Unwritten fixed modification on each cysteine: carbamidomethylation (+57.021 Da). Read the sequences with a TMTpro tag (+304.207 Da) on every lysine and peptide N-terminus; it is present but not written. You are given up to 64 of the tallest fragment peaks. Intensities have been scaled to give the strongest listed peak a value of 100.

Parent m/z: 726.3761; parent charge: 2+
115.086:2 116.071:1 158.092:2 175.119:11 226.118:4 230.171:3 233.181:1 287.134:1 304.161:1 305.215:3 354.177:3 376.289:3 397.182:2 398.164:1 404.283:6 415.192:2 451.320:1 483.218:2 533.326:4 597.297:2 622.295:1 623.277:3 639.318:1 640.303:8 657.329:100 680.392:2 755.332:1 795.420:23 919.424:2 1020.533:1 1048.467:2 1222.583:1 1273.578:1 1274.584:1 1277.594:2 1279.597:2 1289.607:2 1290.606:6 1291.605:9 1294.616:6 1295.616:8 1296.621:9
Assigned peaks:
y5 657.33
b4 795.42
y1 175.12
y5-NH3 640.30
b1 404.28
int(PQ) 226.12
b2 533.33
int(PQQ) 354.18
cleaved tag 305.22
a1 376.29
b3 680.39
int(PQQE) 483.22
y1-NH3 158.09
y8 1048.47
y3-NH3 415.19
y7 919.42
y5-H2O 639.32
y2 304.16
y6-NH3 755.33
b6 1020.53
y2-NH3 287.13
Proposed sequence: VEFDPQQER
Confidence: high, 99%
Mods: only the fixed ones
Chemical formula: C57[13C]7H99N15[15N]2O21
Monoisotopic mass: 1450.7377 Da
Precursor error: -0.0 ppm
Cleavages seen: 7 of 8
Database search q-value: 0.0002
Residues the ladder does not order: P5-Q6

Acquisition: Sample species: Homo sapiens. Conditions of this sample: material: cells. Digest: trypsin. These are HCD spectra.